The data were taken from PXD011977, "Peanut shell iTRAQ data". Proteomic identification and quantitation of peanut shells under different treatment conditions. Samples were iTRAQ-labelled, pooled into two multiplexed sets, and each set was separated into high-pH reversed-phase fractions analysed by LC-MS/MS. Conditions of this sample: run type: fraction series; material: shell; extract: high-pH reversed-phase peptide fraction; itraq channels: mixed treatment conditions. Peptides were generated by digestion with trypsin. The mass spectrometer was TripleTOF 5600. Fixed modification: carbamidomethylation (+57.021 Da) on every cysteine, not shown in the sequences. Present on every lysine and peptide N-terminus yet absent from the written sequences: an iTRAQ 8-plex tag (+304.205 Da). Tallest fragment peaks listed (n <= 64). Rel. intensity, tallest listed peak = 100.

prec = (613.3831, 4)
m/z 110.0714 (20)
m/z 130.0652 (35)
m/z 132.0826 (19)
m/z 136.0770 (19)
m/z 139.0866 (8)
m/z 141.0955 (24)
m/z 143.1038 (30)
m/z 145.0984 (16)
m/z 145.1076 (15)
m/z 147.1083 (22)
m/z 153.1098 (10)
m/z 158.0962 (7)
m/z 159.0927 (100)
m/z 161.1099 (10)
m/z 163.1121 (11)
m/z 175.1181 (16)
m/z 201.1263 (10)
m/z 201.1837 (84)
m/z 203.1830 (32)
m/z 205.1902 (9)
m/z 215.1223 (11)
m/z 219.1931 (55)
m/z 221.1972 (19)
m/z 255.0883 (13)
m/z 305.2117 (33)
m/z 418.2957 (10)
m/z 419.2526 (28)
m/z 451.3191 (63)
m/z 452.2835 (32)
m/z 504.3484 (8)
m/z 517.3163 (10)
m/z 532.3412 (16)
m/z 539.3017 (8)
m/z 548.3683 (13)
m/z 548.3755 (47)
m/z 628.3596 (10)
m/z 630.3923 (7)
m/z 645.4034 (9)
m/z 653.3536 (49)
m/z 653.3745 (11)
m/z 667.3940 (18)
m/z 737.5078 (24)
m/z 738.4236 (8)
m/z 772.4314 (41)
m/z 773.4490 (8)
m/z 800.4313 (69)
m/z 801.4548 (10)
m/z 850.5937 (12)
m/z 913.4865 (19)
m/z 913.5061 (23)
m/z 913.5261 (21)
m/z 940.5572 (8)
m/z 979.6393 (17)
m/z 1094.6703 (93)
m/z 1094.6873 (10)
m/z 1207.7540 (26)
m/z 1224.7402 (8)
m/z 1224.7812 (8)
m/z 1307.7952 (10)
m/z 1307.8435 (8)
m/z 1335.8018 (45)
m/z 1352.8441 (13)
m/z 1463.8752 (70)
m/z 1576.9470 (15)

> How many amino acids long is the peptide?
The peptide has 13 residues.

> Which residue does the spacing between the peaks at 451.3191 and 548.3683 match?
With a residue mass of 97.0528, proline (P) matches the gap of 97.0492.

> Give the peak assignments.
305.2117 → whole tag
451.3191 → y1
548.3683 → y2
737.5078 → b1
850.5937 → b2
979.6393 → b3
1094.6703 → b4
1207.7540 → b5
1335.8018 → b6
1463.8752 → b7
1576.9470 → b8

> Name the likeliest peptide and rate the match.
{"KLEDLQQLVLNPK": 0.99}